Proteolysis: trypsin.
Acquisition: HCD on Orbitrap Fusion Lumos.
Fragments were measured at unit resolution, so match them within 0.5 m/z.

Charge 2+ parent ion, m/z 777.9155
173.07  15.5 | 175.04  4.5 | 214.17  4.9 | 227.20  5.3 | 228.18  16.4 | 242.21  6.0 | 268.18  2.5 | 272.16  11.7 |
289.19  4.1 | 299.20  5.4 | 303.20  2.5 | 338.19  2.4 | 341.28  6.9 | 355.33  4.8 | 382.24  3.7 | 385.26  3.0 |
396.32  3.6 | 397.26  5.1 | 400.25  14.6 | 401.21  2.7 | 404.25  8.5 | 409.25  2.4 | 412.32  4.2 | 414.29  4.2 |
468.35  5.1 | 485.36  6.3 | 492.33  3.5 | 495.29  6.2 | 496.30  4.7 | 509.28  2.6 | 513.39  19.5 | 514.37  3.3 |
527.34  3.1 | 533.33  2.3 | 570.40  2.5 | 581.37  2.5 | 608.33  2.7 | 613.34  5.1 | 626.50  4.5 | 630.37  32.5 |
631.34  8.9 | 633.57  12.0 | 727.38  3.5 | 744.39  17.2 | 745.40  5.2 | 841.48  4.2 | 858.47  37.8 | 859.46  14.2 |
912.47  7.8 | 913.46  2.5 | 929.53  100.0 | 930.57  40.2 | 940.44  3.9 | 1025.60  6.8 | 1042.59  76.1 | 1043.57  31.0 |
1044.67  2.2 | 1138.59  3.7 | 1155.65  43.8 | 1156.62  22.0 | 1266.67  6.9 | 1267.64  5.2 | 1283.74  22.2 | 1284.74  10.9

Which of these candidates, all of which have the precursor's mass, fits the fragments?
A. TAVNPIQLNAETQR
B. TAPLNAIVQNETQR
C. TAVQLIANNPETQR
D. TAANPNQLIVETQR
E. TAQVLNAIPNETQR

Answer: C
Matches (b and y ions) = 8 for A, 6 for B, 17 for C, 8 for D and 11 for E.

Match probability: 99%
Fragment matches: b2 at 173.07; y1 at 175.04; b3 at 272.16; y2 at 303.20; b4-H2O at 382.24; b4 at 400.25; b4 isotope at 401.21; y3 at 404.25; a5 at 485.36; b5-H2O at 495.29; b5 at 513.39; b5 isotope at 514.37; y4 at 533.33; b6-H2O at 608.33; y5-NH3 at 613.34; b6 at 626.50; y5 at 630.37; y5 isotope at 631.34; y11-H2O++ at 633.57; y6 at 744.39; y6 isotope at 745.40; y7-NH3 at 841.48; y7 at 858.47; y7 isotope at 859.46; y8-NH3 at 912.47; y8-NH3 isotope at 913.46; y8 at 929.53; y8 isotope at 930.57; y9-NH3 at 1025.60; y9 at 1042.59; y9 isotope at 1043.57; y10-NH3 at 1138.59; y10 at 1155.65; y10 isotope at 1156.62; y11-NH3 at 1266.67; y11-NH3 isotope at 1267.64; y11 at 1283.74; y11 isotope at 1284.74